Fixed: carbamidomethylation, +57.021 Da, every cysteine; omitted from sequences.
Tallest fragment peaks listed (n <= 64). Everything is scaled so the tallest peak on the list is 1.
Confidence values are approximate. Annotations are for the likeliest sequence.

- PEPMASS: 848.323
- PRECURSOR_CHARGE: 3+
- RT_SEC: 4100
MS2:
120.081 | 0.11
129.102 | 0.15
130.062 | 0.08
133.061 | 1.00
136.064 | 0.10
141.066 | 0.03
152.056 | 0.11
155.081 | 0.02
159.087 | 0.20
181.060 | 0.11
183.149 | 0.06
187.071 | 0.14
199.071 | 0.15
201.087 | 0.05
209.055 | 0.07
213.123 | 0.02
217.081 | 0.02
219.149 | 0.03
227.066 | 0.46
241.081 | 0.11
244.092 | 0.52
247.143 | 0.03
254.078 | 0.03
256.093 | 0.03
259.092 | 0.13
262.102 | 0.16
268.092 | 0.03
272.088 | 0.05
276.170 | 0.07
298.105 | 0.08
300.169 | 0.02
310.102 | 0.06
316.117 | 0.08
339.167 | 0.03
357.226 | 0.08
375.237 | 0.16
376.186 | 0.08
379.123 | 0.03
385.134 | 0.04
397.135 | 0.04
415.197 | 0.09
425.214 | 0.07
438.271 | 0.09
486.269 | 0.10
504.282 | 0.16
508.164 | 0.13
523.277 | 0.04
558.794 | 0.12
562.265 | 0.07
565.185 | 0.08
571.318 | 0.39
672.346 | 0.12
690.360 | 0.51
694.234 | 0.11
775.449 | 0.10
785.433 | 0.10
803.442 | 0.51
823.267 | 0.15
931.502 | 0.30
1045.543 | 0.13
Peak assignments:
  120.081 F immonium
  133.061 y1
  187.071 internal EG
  201.087 internal AE
  219.149 internal FV-CO
  241.081 internal EE-H2O
  244.092 y2-H2O
  247.143 internal FV
  259.092 internal EE
  262.102 y2
  276.170 b2
  300.169 internal WL
  357.226 b3-H2O
  375.237 b3
  376.186 internal FVE
  415.197 internal VEW
  486.269 b4-H2O
  504.282 b4
  523.277 b8^2
  558.794 b9^2
  562.265 internal FVEW
  672.346 b5-H2O
  690.360 b5
  775.449 a6
  785.433 b6-H2O
  803.442 b6
  931.502 b7
  1045.543 b8
Candidate peptides: {"KFVEWLQNAEEES[Phospho]ES[Phospho]EGEEN": "99%"}
PTMs: phosphorylation on S13 and phosphorylation on S15; Formula: C101H149N25O48P2; Calculated mass: 2541.9462 Da; Source protein: eIF5-mimic protein 1 (BZW2, Q9Y6E2); Residues: 400-419; Protein's organism: Homo sapiens

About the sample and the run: The sample material stems from Homo sapiens. Sample details: material: cancer cell line. The protease here was trypsin. The experiment used Q Exactive Plus as its mass spectrometer.